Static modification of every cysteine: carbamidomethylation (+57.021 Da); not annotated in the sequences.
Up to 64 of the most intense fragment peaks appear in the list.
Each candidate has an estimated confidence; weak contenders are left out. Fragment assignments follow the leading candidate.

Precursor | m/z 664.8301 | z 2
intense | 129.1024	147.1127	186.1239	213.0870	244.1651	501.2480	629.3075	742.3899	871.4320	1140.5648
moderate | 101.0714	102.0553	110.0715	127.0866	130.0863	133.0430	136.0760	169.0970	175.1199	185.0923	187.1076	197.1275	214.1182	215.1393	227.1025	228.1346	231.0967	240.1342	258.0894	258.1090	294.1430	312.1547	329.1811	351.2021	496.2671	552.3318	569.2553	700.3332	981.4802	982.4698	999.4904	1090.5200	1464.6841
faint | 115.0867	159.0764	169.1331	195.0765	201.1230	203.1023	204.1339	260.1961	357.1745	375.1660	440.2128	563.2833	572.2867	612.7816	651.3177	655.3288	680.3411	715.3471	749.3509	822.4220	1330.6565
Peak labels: 147.1127 [y1 +K], 244.1651 [y2 +P], 501.2480 [y4 +PC], 572.2867 [y5 +A], 629.3075 [y6 +G], 742.3899 [y7 +L], 871.4320 [y8 +E], 999.4904 [y9 +Q], 231.0967 [b2 +ET], 129.1024 [y1-H2O], 130.0863 [y1-NH3], 981.4802 [y9-H2O], 982.4698 [y9-NH3], 213.0870 [b2-H2O], 312.1547 [b3-H2O], 440.2128 [b4-H2O], 569.2553 [b5-H2O], 102.0553 [a1], 203.1023 [a2], 169.0970 [internal AP], 201.1230 [internal TV], 228.1346 [internal VQ], 258.0894 [internal PC], 258.1090 [internal QE], 329.1811 [internal TVQ], 357.1745 [internal VQE], 101.0714 [imm Q], 133.0430 [imm C(cam)]
Match: ETVQELGAPCPK [0.99]
PTMs: only the fixed ones; Monoisotopic mass: 1327.6442 Da; Matched intensity: 60%; Backbone bonds with an ion: 9 of 11; Protein: ATP-grasp domain-containing protein (NEMVEDRAFT_v1g237361, A7SLX8); Protein positions: 143-154; Neutral mass: 1327.646 Da

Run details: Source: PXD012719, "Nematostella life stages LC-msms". Sample from Nematostella vectensis. Digestion protease: trypsin. Instrument: Q Exactive. These are deconvoluted peaks, so an ion of higher charge, the precursor included, can appear at its 1+ m/z.